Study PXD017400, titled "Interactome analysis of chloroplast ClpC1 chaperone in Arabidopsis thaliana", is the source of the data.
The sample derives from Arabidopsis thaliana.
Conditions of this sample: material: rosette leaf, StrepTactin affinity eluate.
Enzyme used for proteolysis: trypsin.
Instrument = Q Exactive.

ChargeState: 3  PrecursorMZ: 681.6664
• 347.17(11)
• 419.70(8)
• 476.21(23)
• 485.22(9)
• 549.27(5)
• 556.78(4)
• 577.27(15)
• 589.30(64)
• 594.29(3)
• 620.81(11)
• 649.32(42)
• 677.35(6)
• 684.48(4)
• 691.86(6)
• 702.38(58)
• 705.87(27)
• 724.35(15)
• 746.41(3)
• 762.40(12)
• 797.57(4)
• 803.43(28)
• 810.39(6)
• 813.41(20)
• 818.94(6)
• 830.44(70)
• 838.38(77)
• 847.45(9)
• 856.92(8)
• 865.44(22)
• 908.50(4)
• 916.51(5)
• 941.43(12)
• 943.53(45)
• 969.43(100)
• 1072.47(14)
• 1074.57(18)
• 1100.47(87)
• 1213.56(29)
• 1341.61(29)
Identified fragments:
347.17 y3 +DGR
476.21 y4 +E
589.30 y5 +L
702.38 y6 +I
830.44 y7 +Q
943.53 y8 +L
1074.57 y9 +M
577.27 b5
724.35 b6 +F
838.38 b7 +N
419.70 b7^2
969.43 b8 +M
485.22 b8^2
1100.47 b9 +M
1213.56 b10 +L
1341.61 b11 +Q
813.41 y7-NH3
594.29 y10-H2O^2
810.39 a7
941.43 a8
1072.47 a9
ID: AH(+57.02)PDVFNMMLQILEDGR - 0.40 or AHPD(+57.02)VFNMMLQILEDGR - 0.20 or (+57.02)-AHPDVFNMMLQILEDGR - 0.10 or something else - 0.30
Same sequence; the site is what is uncertain.
Neutral mass: 2041.977 Da